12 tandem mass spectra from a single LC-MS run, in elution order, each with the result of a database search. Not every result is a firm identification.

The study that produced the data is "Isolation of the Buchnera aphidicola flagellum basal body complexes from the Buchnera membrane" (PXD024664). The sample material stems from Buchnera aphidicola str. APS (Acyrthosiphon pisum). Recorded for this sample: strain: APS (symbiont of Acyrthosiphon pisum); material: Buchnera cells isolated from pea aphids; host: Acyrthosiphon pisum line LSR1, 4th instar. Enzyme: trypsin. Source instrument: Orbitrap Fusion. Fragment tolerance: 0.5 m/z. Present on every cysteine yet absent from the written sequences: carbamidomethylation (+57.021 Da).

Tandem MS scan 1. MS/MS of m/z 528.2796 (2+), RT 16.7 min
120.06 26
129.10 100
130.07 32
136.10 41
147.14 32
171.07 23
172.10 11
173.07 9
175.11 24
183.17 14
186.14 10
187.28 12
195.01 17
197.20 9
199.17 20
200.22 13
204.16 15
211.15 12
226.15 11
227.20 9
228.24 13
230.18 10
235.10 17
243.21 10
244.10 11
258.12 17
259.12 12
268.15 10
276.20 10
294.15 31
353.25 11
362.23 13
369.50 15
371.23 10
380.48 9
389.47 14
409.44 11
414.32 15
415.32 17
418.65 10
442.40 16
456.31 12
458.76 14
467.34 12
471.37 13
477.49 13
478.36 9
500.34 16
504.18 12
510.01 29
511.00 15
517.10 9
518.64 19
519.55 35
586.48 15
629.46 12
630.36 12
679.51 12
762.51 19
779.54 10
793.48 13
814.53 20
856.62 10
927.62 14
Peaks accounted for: imm F 120.06, y(1)-H2O+ 129.10, imm Y 136.10, y(1)+ 147.14, y(2)-H2O+ 276.20, y(2)+ 294.15, y(3)+ 409.44, b(4)-NH3+ 467.34, precursor-H2O++ 519.55, b(5)-H2O+ 629.46, b(5)-NH3+ 630.36, b(6)+ 762.51, y(6)+ 814.53, y(7)+ 927.62
Candidate peptides:
#1 KINQYDFK: 0.85
#2 another sequence or form: 0.15
Formula: C49H74N12O14
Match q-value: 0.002

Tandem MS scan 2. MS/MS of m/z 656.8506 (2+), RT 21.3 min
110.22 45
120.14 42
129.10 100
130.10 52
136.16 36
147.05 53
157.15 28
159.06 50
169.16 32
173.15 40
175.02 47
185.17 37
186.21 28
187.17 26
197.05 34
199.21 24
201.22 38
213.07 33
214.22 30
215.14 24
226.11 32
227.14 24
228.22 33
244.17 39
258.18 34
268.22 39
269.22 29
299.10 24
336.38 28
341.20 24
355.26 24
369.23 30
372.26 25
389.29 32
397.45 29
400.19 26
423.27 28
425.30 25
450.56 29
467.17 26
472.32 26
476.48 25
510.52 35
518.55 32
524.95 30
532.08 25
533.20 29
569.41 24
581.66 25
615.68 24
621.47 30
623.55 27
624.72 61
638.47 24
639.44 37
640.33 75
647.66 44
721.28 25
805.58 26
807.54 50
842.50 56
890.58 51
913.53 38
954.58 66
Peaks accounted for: imm F 120.14, y(1)-H2O+ 129.10, y(1)+ 147.05, b(2)+ 159.06, b(4)-H2O+ 341.20, precursor-H2O++ 647.66, b(7)+ 721.28, y(7)+ 807.54, y(8)+ 954.58
Candidate peptides:
#1 GTSIFTNM[Oxidation]IGKK: 0.80
#2 another sequence or form: 0.20

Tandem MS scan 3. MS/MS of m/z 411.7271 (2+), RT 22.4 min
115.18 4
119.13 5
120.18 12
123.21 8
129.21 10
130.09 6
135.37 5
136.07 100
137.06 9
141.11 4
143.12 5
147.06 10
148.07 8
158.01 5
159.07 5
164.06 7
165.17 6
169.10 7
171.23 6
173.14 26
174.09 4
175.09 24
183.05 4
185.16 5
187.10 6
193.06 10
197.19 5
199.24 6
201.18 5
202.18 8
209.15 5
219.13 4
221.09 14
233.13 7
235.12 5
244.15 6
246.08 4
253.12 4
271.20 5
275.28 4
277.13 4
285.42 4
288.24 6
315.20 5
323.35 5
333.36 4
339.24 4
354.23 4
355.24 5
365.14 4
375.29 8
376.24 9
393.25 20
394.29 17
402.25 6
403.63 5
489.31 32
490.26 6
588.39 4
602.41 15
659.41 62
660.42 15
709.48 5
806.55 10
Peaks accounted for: y(1)+ 175.09, a(2)+ 193.06, b(2)+ 221.09, y(2)-NH3+ 271.20, y(2)+ 288.24, a(4)+ 393.25, y(3)+ 402.25, y(4)+ 489.31, y(4)+ isotope 490.26, y(5)+ 602.41, y(6)+ 659.41, y(6)+ isotope 660.42
Candidate peptides:
#1 YGLSNIR: 0.98
Formula: C36H59N11O11
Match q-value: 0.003

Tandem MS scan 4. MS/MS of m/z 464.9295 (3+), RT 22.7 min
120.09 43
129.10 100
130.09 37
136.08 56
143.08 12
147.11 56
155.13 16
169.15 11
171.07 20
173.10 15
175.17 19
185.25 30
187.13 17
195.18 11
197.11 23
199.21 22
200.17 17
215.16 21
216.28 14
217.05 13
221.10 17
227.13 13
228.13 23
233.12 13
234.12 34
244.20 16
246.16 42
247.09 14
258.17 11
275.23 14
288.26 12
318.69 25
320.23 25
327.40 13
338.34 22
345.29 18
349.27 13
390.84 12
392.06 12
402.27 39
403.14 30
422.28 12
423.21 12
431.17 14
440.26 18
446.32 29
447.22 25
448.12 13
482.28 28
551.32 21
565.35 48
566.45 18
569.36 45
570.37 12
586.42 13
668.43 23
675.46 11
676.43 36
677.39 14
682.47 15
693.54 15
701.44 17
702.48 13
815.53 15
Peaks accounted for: y(1)-H2O+ 129.10, imm Y 136.08, y(1)+ 147.11, a(2)+ 215.16, y(2)-H2O+ 228.13, y(2)+ 246.16, y(3)+ 345.29, y(4)+ 402.27, b(4)-H2O+ 482.28, y(5)+ 565.35, y(5)+ isotope 566.45, b(5)-H2O+ 569.36, b(5)-H2O+ isotope 570.37, y(6)+ 693.54
Candidate peptides:
#1 EIKESIQYGVVK: 0.99
Formula: C63H105N15O20
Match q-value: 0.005

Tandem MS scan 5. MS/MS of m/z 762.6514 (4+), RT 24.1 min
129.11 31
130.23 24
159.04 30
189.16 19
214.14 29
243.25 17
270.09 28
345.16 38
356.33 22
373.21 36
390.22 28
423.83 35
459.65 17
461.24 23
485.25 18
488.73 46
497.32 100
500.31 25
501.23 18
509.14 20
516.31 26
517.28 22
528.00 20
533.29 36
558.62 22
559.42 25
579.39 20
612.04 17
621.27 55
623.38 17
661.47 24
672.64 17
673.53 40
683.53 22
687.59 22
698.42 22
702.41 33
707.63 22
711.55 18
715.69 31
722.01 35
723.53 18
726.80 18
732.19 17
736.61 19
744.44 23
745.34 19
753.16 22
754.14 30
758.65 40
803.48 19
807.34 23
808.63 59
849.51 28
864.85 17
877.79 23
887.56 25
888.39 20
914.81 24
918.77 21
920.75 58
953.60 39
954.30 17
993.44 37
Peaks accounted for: -
Candidate peptides: no reliable match

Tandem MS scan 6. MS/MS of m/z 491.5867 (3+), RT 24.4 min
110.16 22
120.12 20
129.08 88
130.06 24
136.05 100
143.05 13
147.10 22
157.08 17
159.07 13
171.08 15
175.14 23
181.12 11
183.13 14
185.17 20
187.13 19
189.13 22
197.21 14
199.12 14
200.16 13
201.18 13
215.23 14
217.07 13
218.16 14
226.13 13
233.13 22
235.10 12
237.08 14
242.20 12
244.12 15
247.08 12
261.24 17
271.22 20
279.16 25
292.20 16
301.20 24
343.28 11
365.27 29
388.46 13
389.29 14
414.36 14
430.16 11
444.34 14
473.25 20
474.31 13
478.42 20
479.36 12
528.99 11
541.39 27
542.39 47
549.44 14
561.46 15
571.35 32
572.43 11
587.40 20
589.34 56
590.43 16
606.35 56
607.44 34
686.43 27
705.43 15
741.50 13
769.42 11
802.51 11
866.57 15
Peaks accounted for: y(1)-H2O+ 129.08, imm Y 136.05, y(1)+ 147.10, a(2)+ 189.13, b(2)-H2O+ 199.12, b(2)+ 217.07, y(2)+ 218.16, y(3)+ 365.27, y(4)+ 478.42, y(5)+ 549.44, b(5)-H2O+ or y(6)-NH3+ 589.34, y(6)+ 606.35, y(7)+ 769.42, y(8)+ 866.57
Candidate peptides:
#1 ESYKVPYGAIM[Oxidation]AK: 0.99
Formula: C67H105N15O20S
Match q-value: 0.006

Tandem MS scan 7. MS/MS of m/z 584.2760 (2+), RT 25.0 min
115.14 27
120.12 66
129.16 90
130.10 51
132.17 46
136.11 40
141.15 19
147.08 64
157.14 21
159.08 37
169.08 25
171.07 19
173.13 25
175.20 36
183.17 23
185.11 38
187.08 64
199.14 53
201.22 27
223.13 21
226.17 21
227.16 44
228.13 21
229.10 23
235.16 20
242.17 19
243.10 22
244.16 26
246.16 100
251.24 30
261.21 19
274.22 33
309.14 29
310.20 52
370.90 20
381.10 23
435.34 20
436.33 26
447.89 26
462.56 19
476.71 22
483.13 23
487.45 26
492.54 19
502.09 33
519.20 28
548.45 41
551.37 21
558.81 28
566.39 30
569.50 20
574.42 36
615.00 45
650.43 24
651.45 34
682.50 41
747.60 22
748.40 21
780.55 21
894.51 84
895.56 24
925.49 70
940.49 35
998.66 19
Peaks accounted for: y(1)-H2O+ 129.16, imm Y 136.11, y(1)+ 147.08, imm W 159.08, a(2)+ 246.16, b(2)+ 274.22, y(2)+ 310.20, y(7)++ 447.89, y(5)+ 651.45, y(6)+ 780.55, y(7)+ 894.51, y(7)+ isotope 895.56
Candidate peptides:
#1 SWNENNLYK: 0.80
#2 another sequence or form: 0.20

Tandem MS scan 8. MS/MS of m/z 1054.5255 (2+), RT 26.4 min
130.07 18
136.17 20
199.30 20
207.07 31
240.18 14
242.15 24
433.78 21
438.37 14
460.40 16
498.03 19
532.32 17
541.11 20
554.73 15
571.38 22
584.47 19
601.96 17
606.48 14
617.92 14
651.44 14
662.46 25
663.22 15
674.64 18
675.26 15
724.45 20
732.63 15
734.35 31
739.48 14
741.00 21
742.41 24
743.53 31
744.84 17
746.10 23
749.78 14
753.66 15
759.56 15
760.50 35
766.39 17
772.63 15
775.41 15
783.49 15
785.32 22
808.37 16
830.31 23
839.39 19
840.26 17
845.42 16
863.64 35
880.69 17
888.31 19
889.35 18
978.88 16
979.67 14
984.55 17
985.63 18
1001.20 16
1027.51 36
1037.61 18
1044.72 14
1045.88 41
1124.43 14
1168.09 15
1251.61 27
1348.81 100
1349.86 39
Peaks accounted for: -
Candidate peptides: none found

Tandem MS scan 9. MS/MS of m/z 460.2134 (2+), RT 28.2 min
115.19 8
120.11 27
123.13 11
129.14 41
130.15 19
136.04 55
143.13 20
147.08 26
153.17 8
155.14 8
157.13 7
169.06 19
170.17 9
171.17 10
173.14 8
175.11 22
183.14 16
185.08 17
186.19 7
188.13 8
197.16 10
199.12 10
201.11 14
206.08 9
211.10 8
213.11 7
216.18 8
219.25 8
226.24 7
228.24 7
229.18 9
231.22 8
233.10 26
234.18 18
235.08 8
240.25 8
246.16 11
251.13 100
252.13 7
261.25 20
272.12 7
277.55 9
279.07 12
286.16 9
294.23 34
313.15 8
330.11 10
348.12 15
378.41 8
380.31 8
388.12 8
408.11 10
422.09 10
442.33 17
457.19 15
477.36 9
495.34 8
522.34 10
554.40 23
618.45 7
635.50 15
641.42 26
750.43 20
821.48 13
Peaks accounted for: imm F 120.11, y(1)-H2O+ 129.14, imm Y 136.04, y(1)+ 147.08, a(2)+ 251.13, b(2)+ 279.07, y(2)+ 294.23, b(3)-H2O+ 348.12, y(3)+ 457.19, y(4)+ 554.40, y(5)+ 641.42
Candidate peptides:
#1 DYSPYFK: 0.85
#2 another sequence or form: 0.15
Formula: C45H58N8O13
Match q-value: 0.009

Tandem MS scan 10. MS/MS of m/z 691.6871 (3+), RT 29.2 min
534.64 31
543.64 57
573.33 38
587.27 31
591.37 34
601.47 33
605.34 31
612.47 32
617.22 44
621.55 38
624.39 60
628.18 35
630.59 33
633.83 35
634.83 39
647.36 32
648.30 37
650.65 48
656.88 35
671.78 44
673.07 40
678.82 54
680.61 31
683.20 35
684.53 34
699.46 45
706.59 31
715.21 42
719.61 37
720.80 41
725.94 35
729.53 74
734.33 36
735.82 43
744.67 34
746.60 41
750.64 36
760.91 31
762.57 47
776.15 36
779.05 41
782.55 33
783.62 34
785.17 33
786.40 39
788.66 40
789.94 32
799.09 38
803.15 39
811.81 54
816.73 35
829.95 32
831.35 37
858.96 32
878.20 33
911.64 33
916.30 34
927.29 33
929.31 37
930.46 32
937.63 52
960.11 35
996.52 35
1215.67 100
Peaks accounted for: -
Candidate peptides: no peptide assigned

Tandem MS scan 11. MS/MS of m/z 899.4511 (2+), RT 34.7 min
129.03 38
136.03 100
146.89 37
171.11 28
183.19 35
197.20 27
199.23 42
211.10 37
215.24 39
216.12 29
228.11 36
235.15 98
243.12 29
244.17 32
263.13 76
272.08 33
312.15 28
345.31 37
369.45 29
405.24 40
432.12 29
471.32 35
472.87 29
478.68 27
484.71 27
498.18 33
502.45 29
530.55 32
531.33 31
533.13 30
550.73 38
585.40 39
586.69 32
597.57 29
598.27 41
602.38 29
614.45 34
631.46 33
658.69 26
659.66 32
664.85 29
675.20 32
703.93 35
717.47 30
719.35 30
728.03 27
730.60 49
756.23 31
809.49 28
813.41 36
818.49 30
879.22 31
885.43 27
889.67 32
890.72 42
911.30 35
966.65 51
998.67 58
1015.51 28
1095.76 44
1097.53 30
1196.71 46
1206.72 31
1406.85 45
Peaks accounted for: -
Candidate peptides: not identified

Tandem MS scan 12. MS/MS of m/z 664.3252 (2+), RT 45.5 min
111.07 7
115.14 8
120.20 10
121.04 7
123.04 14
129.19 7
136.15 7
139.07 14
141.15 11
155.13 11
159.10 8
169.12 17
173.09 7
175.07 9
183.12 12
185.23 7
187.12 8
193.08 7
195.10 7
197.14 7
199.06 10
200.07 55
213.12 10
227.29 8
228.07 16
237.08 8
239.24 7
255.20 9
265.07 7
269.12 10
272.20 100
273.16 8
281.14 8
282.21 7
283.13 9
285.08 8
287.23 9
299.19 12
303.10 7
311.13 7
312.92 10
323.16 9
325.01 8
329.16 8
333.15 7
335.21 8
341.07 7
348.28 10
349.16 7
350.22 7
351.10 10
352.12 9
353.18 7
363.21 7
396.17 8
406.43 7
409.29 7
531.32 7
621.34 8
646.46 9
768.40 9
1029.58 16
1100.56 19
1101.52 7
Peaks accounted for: -
Candidate peptides: no reliable match